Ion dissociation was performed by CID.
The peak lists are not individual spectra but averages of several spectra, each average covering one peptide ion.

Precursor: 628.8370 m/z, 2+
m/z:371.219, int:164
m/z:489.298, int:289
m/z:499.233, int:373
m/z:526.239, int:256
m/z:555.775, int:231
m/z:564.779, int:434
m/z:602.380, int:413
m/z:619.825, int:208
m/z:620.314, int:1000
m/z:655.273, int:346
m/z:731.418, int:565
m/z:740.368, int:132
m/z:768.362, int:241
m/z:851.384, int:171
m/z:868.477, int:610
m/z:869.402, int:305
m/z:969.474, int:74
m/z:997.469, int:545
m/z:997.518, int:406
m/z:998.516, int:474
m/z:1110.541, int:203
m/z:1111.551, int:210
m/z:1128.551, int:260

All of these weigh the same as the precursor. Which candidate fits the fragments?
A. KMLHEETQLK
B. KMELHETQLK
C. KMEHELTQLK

Result: C, KMEHELTQLK.

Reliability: 99%
Annotated peaks:
y3-NH3	371.219
y4	489.298
b8^2	499.233
b4	526.239
b9^2	555.775
y9^2	564.779
y5	602.380
p-H2O^2	619.825
p-NH3^2	620.314
b5	655.273
y6	731.418
a6	740.368
b6	768.362
b7-H2O	851.384
y7	868.477
b7	869.402
a8	969.474
b8	997.469
y8	997.518
y8 M+1	998.516
b9	1110.541
b9 M+1	1111.551
y9	1128.551